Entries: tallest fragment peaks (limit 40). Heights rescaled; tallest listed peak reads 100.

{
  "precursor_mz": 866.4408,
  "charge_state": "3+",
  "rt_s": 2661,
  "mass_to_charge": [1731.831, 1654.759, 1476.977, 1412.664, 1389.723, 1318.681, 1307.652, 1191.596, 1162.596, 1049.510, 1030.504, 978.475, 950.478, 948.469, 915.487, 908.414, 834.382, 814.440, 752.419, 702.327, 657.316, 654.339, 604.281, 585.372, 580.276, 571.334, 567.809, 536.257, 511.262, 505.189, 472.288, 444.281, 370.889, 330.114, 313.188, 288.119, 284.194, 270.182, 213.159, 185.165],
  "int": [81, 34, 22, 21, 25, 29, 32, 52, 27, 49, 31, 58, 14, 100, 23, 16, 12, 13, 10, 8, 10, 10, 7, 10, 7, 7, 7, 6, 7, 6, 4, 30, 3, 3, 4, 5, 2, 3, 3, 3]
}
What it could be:
1. LVAYHEAGHALVGALM(ox)PEYDPVTK (prob. 90%)
Modifications: oxidation on M16 | Elemental formula: C118H181N29O35S | Monoisotopic mass: 2596.2996 Da | Precursor error: +0.4 ppm | Explained intensity: 46% | Bonds covered: 9 of 23 | From protein: AAA+ ATPase domain-containing protein (CHLRE_12g485800v5, A8IL08) | Protein positions: 518-541 | Organism: Chlamydomonas reinhardtii | Neutral mass: 2596.301 Da | Order not shown by the fragments: L1-V2, Y4-H9, V12-G13, L15-M16, P17-D20, P21-K24
Annotated peaks:
| m/z | ion |
|---|---|
| 948.47 | y8 |
| 978.48 | b9 |
| 1049.51 | b10 |
| 444.28 | y4 |
| 1318.68 | b13 |
| 1162.60 | b11 |
| 1389.72 | b14 |
| 950.48 | a9 |
| 834.38 | y7-NH3 |
| 505.19 | int(PEYD) |
| 270.18 | int(LVG) |
| 185.17 | a2 |
| 213.16 | b2 |
| 284.19 | b3 |

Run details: The sample originates from Chlamydomonas reinhardtii. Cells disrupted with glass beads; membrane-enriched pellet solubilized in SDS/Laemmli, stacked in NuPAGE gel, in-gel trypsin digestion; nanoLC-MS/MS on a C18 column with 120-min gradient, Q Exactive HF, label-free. Experimental condition: material: cells, membrane-enriched pellet; treatment: control (UV-B blocked); time: 16 h; medium: High Salt Medium. enzyme=trypsin. MS used: Q Exactive HF.